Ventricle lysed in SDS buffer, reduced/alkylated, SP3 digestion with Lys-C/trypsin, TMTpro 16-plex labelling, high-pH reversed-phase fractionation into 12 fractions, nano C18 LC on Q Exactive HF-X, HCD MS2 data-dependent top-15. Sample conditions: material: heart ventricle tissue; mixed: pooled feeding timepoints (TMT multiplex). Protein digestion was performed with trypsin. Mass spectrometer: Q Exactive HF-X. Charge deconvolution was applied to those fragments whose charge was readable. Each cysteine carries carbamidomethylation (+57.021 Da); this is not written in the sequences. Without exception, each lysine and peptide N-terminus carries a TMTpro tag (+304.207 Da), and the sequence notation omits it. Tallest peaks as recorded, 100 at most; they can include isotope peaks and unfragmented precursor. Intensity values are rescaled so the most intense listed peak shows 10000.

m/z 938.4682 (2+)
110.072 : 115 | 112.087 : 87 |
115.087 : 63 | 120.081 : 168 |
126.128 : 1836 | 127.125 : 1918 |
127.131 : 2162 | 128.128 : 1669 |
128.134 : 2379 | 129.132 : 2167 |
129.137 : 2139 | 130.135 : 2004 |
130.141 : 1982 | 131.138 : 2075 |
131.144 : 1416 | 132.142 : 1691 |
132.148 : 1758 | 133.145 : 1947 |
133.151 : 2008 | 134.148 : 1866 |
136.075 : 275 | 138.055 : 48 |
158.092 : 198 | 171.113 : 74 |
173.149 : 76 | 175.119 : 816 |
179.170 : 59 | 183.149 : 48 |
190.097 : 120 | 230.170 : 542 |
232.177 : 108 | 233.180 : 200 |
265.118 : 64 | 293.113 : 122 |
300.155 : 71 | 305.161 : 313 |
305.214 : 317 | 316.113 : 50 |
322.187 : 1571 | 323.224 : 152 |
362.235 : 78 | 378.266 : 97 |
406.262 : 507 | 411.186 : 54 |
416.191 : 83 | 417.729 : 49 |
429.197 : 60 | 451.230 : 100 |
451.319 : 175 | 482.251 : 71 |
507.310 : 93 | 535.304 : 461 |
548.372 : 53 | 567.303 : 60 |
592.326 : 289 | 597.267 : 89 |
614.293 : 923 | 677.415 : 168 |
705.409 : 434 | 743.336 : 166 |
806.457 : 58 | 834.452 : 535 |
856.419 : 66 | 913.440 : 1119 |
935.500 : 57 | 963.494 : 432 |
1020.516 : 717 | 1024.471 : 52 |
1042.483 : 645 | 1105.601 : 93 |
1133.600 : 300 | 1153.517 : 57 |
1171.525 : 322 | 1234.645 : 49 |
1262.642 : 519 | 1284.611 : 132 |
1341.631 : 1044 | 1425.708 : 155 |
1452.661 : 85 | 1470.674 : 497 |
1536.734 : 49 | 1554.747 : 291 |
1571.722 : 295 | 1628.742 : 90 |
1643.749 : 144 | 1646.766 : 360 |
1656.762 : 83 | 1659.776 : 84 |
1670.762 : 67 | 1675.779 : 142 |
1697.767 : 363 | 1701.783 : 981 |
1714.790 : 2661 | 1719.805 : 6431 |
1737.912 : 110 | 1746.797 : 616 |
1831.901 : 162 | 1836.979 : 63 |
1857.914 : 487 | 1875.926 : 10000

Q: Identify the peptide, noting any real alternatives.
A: TEGLEEGLEYEFR
Assignment confidence: confident, 99%

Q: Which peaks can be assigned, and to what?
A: y1 (175.119), y2 (322.187), y3 (451.230), y4 (614.293), y5 (743.336), y6 (856.419), y7 (913.440), y8 (1042.483), y9 (1171.525), y10 (1284.611), y11 (1341.631), y12 (1470.674), b1 (406.262), b2 (535.304), b3 (592.326), b4 (705.409), b5 (834.452), b6 (963.494), b7 (1020.516), b8 (1133.600), b9 (1262.642), b10 (1425.708), b11 (1554.747), y1-NH3 (158.092), y2-NH3 (305.161), y4-NH3 (597.267), y8-H2O (1024.471), y9-H2O (1153.517), y12-H2O (1452.661), b11-H2O (1536.734), a1 (378.266), a2 (507.310), a4 (677.415), a5 (806.457), a6 (935.500), a8 (1105.601), a9 (1234.645), p (1875.926), int(EGL) (300.155), int(EEG) (316.113), int(EGLE) (429.197), immonium R-NH3 (112.087), immonium F (120.081), immonium Y (136.075), whole tag (305.214), tag reporter (126.128), tag reporter (127.125), tag reporter (127.131), tag reporter (128.128), tag reporter (128.134), tag reporter (129.132), tag reporter (129.137), tag reporter (130.135), tag reporter (130.141), tag reporter (131.138), tag reporter (131.144), tag reporter (132.142), tag reporter (132.148), tag reporter (133.145), tag reporter (133.151), tag reporter (134.148)

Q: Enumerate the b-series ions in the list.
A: b1, b2, b3, b4, b5, b6, b7, b8, b9, b10 and b11.